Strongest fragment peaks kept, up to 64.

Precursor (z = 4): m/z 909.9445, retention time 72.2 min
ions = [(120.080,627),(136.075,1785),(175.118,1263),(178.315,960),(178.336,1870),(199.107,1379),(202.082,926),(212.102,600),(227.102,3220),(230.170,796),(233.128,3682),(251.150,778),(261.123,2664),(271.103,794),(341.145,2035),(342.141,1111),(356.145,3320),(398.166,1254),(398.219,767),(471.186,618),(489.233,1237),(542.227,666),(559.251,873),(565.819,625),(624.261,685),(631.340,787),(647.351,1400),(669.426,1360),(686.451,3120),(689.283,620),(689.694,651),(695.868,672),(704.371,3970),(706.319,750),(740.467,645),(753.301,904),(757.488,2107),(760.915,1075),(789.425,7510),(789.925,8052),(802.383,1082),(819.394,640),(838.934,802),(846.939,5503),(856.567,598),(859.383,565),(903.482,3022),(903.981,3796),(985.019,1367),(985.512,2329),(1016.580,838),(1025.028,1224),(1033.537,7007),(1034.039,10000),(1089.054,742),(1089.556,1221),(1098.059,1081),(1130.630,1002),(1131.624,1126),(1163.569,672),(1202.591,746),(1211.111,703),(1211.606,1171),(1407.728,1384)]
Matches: {"NSSAQAFLGPENPEEPYLDGINYNC(+57.02)VAPGK(+229.16)R": 0.99}
Modified residues: carbamidomethylation on C25 and a TMT 6/10/11-plex tag on K30; Explained intensity: 88%; Bond coverage: 20 of 30; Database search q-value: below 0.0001; Neutral mass: 3635.749 Da; Stretches of unproven order: N1-S2, S3-A6, G9-N12, P13-E14, P28-K30
Labelled peaks: y16++ isotope at 1034.04; y12++ isotope at 789.93; y12++ at 789.43; y16++ at 1033.54; y13++ at 846.94; y10++ at 704.37; y14++ isotope at 903.98; int(PEE) at 356.15; int(PE) at 227.10; y4+ at 686.45; y14++ at 903.48; a3+ at 261.12; y15++ isotope at 985.51; y5+ at 757.49; int(PEN) at 341.15; imm Y at 136.08; y9++ at 647.35; y10+ at 1407.73; int(PE-CO) at 199.11; y15++ at 985.02; y4-NH3+ at 669.43; y1+ at 175.12; int(GPEN) at 398.17; int(PYLD) at 489.23; y16-NH3++ at 1025.03; y17-NH3++ at 1089.56; y19++ isotope at 1211.61; b4-H2O+ at 342.14; b8-NH3+ at 802.38; y17++ at 1098.06; y11++ at 760.92; y8+ at 1130.63; b2+ at 202.08; b6+ at 559.25; y7+ at 1016.58; intact tag at 230.17; b3-H2O+ at 271.10; b7+ at 706.32; y19-NH3++ at 1202.59; y17-H2O++ at 1089.05; y19++ at 1211.11; y10-NH3++ at 695.87; b6-NH3+ at 542.23; y5-NH3+ at 740.47; b8+ at 819.39; imm F at 120.08; y8++ at 565.82; b7-NH3+ at 689.28; b5-NH3+ at 471.19; int(NP) at 212.10; y6+ at 856.57

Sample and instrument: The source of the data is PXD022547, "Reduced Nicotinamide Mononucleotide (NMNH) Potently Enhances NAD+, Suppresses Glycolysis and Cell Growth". In terms of species, the sample is from Homo sapiens. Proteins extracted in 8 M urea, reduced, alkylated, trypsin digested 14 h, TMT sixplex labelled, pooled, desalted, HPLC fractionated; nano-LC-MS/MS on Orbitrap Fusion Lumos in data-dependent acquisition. Experimental condition: material: cultured cells. The protein sample was treated with trypsin for digestion. Data were collected with HCD fragmentation on Orbitrap Fusion Lumos.